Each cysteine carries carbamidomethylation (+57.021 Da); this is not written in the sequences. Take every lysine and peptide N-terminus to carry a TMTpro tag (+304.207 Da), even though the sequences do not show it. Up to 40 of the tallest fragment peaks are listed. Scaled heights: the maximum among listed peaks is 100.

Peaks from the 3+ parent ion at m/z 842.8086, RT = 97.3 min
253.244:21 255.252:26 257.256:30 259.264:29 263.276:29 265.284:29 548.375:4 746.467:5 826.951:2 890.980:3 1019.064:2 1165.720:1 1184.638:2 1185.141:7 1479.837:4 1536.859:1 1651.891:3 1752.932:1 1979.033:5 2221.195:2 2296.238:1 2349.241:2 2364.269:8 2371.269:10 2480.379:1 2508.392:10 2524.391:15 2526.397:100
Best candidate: WEKLEGQGDEPTPK
Confidence in the match: highly likely
Not ruled out: -
Modified residues: only the fixed ones; Elemental formula: C95[13C]21H183N21[15N]6O34; Explained intensity: 36%; Bond coverage: 6 of 13; Neutral mass: 2525.404 Da
Annotated peaks: 548.375 is y2; 746.467 is y4; 1165.720 is b4; 1479.837 is b7; 1536.859 is b8; 1651.891 is b9; 890.980 is b10++; 1979.033 is b12; 2526.397 is precursor

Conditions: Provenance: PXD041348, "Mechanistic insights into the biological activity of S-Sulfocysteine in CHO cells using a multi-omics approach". Species sampled: Cricetulus griseus. Sample conditions: run type: fraction series; strain: CHO-K1 GS; material: cells; extract: tryptic peptides, high pH reversed-phase fraction; fraction: fraction 3. Proteins were proteolysed with trypsin. What were the spectra measured on? timsTOF Pro.